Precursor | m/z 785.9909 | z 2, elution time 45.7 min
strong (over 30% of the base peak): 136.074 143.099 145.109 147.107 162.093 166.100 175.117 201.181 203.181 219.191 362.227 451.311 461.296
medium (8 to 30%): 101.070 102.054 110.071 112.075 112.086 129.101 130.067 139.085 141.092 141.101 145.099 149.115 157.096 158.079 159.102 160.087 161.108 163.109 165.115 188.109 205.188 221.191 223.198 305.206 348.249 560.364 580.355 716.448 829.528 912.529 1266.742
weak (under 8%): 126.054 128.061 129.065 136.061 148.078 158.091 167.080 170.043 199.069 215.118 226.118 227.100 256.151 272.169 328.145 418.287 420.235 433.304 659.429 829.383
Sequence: (+304.21)-GVVVGLYQK(+304.21) (near certain)
PTMs: an iTRAQ 8-plex tag on the N-terminus and an iTRAQ 8-plex tag on K9
Chemical formula: C59[13C]14H123N17[15N]2O18
Calculated monoisotopic mass: 1569.9704 Da
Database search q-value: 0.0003
Organism: Drosophila melanogaster
Assigned peaks:
* 451.311 = y1
* 912.529 = y5
* 362.227 = b1
* 461.296 = b2
* 560.364 = b3
* 659.429 = b4
* 716.448 = b5
* 829.528 = b6
* 433.304 = a2
* 101.070 = Imm-Q
* 136.074 = Imm-Y
* 305.206 = intact tag

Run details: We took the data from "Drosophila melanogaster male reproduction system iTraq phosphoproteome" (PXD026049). The origin of the sample is Drosophila melanogaster. Male reproductive systems (testis, accessory gland, ejaculatory duct and bulb) dissected; proteins extracted, digested, iTRAQ-labelled, phosphopeptides enriched with TiO2; LC-MS/MS on Q Exactive HF. Conditions of this sample: material: male reproductive system (testis, accessory gland, ejaculatory duct, ejaculatory bulb); extract: TiO2 phosphopeptide enrichment; mixed conditions: Wolbachia wMel-infected and uninfected males, 3 replicates each. Digestion protease: trypsin. Recorded with HCD fragmentation (instrument: Q Exactive HF).